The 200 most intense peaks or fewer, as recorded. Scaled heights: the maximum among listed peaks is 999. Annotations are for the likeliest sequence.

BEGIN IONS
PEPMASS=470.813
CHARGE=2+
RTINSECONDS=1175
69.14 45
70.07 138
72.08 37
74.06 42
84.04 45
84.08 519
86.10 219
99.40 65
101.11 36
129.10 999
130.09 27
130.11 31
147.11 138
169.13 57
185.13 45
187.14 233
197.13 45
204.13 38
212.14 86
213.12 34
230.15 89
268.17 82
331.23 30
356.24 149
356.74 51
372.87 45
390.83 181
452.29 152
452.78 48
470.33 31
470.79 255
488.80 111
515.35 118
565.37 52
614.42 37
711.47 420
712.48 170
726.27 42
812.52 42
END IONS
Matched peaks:
m/z 147.11: y1 +K
m/z 331.23: y3 +AL
m/z 515.35: y5 +AI
m/z 614.42: y6 +V
m/z 711.47: y7 +P
m/z 356.24: y7++
m/z 812.52: y8 +T
m/z 230.15: b2 +KT
m/z 129.10: y1-H2O
m/z 130.09: y1-NH3
m/z 212.14: b2-H2O
m/z 213.12: b2-NH3
m/z 101.11: a1
m/z 268.17: internal PVA
m/z 452.29: internal PVAIA
m/z 565.37: internal PVAIAL
m/z 70.07: Imm-P
m/z 72.08: Imm-V
m/z 74.06: Imm-T
m/z 84.08: Imm-K-NH3
m/z 86.10: Imm-L/I
m/z 130.11: y1-H2O 13C
m/z 356.74: y7++ 13C
m/z 712.48: y7 13C
First choice: KTPVAIALK
Certainty: 99%
Formula: C44H81N11O11 | Matched intensity: 74% | Bonds covered: 6 of 8 | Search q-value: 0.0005 | Taxon: Xenopus laevis | Observed mass: 939.611 Da

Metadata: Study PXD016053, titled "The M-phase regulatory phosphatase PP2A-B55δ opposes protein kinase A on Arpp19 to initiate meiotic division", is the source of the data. The biological source of the sample is Xenopus laevis. Digestion: trypsin. Note that the instrument was Q Exactive Plus.